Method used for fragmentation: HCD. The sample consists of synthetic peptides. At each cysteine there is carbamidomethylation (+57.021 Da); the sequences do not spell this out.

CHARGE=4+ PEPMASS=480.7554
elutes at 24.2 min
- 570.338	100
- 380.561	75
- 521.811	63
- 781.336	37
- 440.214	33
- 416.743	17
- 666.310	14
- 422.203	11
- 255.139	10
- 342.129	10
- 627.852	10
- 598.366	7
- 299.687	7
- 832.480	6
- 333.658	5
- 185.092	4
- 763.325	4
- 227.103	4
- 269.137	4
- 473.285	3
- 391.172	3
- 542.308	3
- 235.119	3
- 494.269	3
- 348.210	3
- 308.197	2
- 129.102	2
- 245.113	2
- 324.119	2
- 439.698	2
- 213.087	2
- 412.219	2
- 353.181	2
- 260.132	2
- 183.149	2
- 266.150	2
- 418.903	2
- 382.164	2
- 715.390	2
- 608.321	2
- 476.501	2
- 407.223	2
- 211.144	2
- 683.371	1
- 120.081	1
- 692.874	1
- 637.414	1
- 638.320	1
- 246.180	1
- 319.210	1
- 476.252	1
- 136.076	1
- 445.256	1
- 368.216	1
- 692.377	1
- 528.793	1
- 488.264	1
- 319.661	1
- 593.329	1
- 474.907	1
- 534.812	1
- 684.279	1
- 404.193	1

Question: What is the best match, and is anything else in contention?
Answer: PPASSPEDPPLPHPKTPR, secure, 99%

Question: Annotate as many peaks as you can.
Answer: y10^2 at 570.338, y10^3 at 380.561, y9^2 at 521.811, b8 at 781.336, b5 at 440.214, y7^2 at 416.743, b7 at 666.310, b5-18 at 422.203, internal PED at 342.129, y11^2 at 627.852, y5 at 598.366, y5^2 at 299.687, y7 at 832.480, internal SP at 185.092, b8-18 at 763.325, internal PE at 227.103, y8^2 at 473.285, internal PPLPH at 542.308, internal PH at 235.119, y13^3 at 494.269, y9^3 at 348.210, internal PPL at 308.197, internal PED-18 at 324.119, internal DP at 213.087, a5 at 412.219, b4 at 353.181, internal PL-28 at 183.149, b3 at 266.150, y11^3 at 418.903, y17^3 at 608.321, p-17^4 at 476.501, internal PL at 211.144, y12-18^2 at 683.371, y12^2 13C at 692.874, p-18^4 at 476.252, internal PLPH at 445.256, y6^2 at 368.216, y12^2 at 692.377

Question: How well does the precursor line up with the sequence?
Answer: Expected m/z 480.7548; deviation +1.2 ppm.

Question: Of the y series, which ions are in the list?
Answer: y5, y6, y7, y8, y9, y10, y11, y12, y13 and y17.

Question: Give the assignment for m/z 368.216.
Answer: The annotation at m/z 368.216 is y6^2, which stands for the last 6 residues (HPKTPR), charge 2+.